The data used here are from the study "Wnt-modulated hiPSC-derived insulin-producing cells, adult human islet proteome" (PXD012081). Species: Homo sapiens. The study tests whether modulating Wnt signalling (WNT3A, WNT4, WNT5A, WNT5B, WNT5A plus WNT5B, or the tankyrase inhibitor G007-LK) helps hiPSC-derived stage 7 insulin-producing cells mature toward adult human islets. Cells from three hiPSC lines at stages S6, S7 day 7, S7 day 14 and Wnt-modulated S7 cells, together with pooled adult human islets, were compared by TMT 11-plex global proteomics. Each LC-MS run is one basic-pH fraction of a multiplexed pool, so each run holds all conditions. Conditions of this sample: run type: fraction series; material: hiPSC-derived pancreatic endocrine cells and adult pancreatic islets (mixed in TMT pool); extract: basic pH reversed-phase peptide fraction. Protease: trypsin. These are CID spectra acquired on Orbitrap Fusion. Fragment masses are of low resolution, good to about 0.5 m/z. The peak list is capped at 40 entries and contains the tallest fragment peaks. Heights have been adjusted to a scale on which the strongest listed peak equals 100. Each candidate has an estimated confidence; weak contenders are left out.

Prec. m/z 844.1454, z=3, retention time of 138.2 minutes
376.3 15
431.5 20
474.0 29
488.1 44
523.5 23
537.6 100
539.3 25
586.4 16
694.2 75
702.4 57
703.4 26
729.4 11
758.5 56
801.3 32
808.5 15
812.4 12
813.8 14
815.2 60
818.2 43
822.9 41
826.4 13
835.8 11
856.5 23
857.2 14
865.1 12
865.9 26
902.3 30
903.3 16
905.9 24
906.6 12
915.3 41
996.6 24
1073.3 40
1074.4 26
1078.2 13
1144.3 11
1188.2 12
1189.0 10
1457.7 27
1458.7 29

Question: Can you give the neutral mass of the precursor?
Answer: Computed: 2529.414 Da. Method: (m/z − 1.00728) × 3.

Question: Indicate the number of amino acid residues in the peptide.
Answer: It has 15 residues.

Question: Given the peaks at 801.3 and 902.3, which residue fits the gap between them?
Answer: The spacing comes out at 101.0. That corresponds to threonine (T), residue mass 101.0.

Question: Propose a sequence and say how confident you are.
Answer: [TMT6plex]-K[TMT6plex]C[Carbamidomethyl]NLVPTDEITVYYK[TMT6plex] [99%]

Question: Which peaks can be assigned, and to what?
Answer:
m/z 376.3: y1
m/z 539.3: y2
m/z 702.4: y3
m/z 801.3: y4
m/z 902.3: y5
m/z 1144.3: y7
m/z 1457.7: y10
m/z 729.4: y10++
m/z 835.8: y12++
m/z 431.5: b3++
m/z 488.1: b4++
m/z 1073.3: b5
m/z 537.6: b5++
m/z 694.2: b8++
m/z 758.5: b9++
m/z 815.2: b10++
m/z 865.9: b11++
m/z 915.3: b12++
m/z 996.6: b13++
m/z 1078.2: b14++
m/z 826.4: y12-H2O++
m/z 856.5: b11-H2O++
m/z 905.9: b12-H2O++
m/z 703.4: y3 iso1
m/z 903.3: y5 iso1
m/z 1074.4: b5 iso1
m/z 1458.7: y10 iso1